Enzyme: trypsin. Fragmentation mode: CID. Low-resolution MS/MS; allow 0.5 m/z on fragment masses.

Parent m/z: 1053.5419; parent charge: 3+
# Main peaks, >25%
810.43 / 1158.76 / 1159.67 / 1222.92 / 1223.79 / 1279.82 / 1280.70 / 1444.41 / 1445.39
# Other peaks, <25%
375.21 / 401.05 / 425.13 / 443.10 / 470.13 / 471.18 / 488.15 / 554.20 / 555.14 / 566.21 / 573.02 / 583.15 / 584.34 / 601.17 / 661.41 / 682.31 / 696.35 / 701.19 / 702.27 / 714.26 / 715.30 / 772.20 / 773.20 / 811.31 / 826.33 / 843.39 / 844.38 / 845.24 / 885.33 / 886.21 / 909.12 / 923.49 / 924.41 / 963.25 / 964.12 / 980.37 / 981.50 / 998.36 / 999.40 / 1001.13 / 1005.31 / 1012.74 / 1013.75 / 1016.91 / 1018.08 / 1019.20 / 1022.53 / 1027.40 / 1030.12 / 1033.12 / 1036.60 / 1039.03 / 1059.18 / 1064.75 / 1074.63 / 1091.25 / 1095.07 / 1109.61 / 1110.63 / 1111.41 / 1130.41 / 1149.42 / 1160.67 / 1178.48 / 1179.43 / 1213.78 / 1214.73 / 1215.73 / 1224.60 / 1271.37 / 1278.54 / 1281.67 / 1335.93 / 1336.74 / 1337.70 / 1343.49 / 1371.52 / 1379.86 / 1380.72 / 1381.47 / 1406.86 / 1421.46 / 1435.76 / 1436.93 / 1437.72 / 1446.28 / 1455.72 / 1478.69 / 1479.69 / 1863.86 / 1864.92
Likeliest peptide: (+57.02)-TIESILEPVAQQISHLVIMHEEGEVDGK, 65%
Peaks accounted for: y10 1130.41, y13 1455.72, y21^2 1158.76, y22^2 1222.92, y23^2 1279.82, y25^2 1379.86, y26^2 1444.41, y26^3 963.25, b3 401.05, b4 488.15, b6 714.26, b7 843.39, b21^2 1213.78, b26^2 1478.69, y8-H2O 844.38, y24-H2O^3 885.33, b4-H2O 470.13, b6-H2O 696.35, b4-H2O isotope 471.18